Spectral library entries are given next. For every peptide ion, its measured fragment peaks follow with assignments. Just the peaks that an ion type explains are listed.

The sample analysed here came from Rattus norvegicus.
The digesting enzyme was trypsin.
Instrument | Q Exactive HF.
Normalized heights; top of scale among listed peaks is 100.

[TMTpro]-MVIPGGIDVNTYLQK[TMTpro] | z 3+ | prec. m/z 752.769
136.08 : 7% (Y immonium)
155.08 : 2% (internal PG)
198.09 : 4% (internal NT-18)
212.10 : 5% (internal PGG)
216.10 : 6% (internal NT)
305.21 : 3% (cleaved tag)
325.19 : 3% (internal IPGG)
436.25 : 9% (b1)
440.21 : 34% (internal PGGID)
451.32 : 28% (y1)
507.33 : 2% (a2)
535.32 : 30% (b2)
539.28 : 3% (internal PGGIDV)
561.37 : 4% (y2-18)
562.35 : 12% (y2-17)
579.38 : 30% (y2)
620.41 : 5% (a3)
648.41 : 100% (b3)
692.46 : 30% (y3)
802.48 : 6% (b5)
855.53 : 14% (y4)
859.50 : 17% (b6)
956.57 : 5% (y5)
972.59 : 10% (b7)
1053.59 : 3% (y6-17)
1070.62 : 6% (y6)
1087.61 : 29% (b8)
1186.68 : 9% (b9)
1383.77 : 11% (b11-18)
1401.77 : 5% (b11)
Posterior probability: 99%

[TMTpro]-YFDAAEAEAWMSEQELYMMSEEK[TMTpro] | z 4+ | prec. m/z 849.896
120.08 : 22% (F immonium)
136.08 : 24% (Y immonium)
159.09 : 48% (W immonium)
201.09 : 29% (internal AE)
217.08 : 8% (internal SE)
258.11 : 13% (internal EQ)
272.12 : 8% (internal AAE)
305.21 : 7% (cleaved tag)
451.32 : 71% (y1)
468.28 : 7% (b1)
474.18 : 8% (internal SEQE)
562.35 : 10% (y2-18)
580.36 : 57% (y2)
709.41 : 27% (y3)
730.38 : 40% (b3)
796.44 : 62% (y4)
801.41 : 85% (b4)
872.45 : 100% (b5)
909.47 : 10% (y5-18)
927.48 : 34% (y5)
1001.49 : 100% (b6)
1058.52 : 27% (y6)
1072.53 : 57% (b7)
1201.57 : 53% (b8)
1221.58 : 24% (y7)
1272.61 : 85% (b9)
1458.69 : 12% (b10)
1589.72 : 9% (b11)
2062.90 : 17% (b15)
Posterior probability: 99%

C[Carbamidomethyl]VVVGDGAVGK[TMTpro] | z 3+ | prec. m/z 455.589
157.10 : 2% (internal VG)
171.15 : 2% (internal VV-28)
173.06 : 3% (internal GD)
199.14 : 2% (internal VV)
226.16 : 3% (y1^2)
232.11 : 17% (a2)
260.11 : 20% (b2)
301.11 : 3% (internal GDGA)
305.21 : 5% (cleaved tag)
329.15 : 2% (internal VGDG)
331.18 : 3% (a3)
359.17 : 19% (b3)
451.32 : 15% (y1)
458.24 : 5% (b4)
508.34 : 100% (y2)
515.27 : 4% (b5)
607.41 : 10% (y3)
612.28 : 2% (b6-18)
669.30 : 2% (b7-18)
687.31 : 6% (b7)
758.35 : 2% (b8)
Posterior probability: 99%

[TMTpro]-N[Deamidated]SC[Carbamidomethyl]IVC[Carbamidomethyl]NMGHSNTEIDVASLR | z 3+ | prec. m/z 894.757
110.07 : 60% (H immonium)
175.12 : 21% (y1)
420.24 : 39% (b1)
545.34 : 54% (y5)
660.37 : 19% (y6)
667.30 : 34% (b3)
752.39 : 13% (a4)
773.45 : 18% (y7)
780.39 : 54% (b4)
879.46 : 55% (b5)
902.49 : 17% (y8)
1003.54 : 25% (y9)
1039.48 : 11% (b6)
1100.56 : 12% (y10-17)
1117.59 : 42% (y10)
1153.53 : 22% (b7)
1186.60 : 12% (y11-18)
1204.62 : 100% (y11)
1284.57 : 14% (b8)
1323.66 : 15% (y12-18)
1341.68 : 31% (y12)
1398.70 : 53% (y13)
1450.65 : 16% (a10)
1478.65 : 12% (b10)
1529.73 : 12% (y14)
1643.78 : 12% (y15)
1803.81 : 26% (y16)
1902.88 : 11% (y17)
2137.92 : 16% (b16)
2682.25 : 62% (prec)
Posterior probability: 99%